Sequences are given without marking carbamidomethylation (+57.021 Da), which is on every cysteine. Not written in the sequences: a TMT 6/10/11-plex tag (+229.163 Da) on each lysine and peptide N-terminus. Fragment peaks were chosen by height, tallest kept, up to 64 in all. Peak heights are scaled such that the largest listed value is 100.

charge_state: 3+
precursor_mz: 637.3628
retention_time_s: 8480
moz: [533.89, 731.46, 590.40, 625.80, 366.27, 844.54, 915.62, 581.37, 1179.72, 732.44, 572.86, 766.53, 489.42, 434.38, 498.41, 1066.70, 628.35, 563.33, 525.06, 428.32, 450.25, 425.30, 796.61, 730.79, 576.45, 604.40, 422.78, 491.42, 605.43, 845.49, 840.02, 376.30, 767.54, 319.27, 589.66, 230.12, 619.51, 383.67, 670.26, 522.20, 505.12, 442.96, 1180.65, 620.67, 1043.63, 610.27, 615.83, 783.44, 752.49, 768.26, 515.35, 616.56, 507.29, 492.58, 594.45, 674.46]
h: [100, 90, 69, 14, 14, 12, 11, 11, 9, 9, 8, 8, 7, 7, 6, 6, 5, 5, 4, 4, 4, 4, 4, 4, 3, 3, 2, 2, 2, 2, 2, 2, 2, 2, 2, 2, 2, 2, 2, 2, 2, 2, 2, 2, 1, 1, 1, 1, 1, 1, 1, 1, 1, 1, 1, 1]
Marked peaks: 533.89: b8^2; 731.46: y7; 590.40: b9^2; 366.27: y7^2; 844.54: y8; 915.62: y9; 581.37: b9-H2O^2; 1179.72: b9; 732.44: y7 13C; 572.86: y11^2; 766.53: b5; 1066.70: b8; 563.33: y5; 525.06: b8-H2O^2; 428.32: b2; 450.25: y4; 796.61: b13^2; 422.78: y8^2; 845.49: y8 13C; 840.02: b14^2; 767.54: b5 13C; 319.27: y3; 1180.65: b9 13C; 1043.63: y10
Likeliest peptide: PTPIQTQAIPAIMSGR
ID confidence: 99%
Formula: C81[13C]4H145N22[15N]O24S
Share of listed intensity explained: 81%
Backbone bonds with an ion: 10 of 15
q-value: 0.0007
Protein: Probable ATP-dependent RNA helicase DDX46 (DDX46, Q7L014)
Location: 395-410
Taxon: Homo sapiens

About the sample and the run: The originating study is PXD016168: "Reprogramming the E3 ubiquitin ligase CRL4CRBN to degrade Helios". Sample origin: Homo sapiens. The proteins had been digested by trypsin. Instrument: Orbitrap Fusion Lumos, CID. Low-resolution MS/MS; allow 0.5 m/z on fragment masses.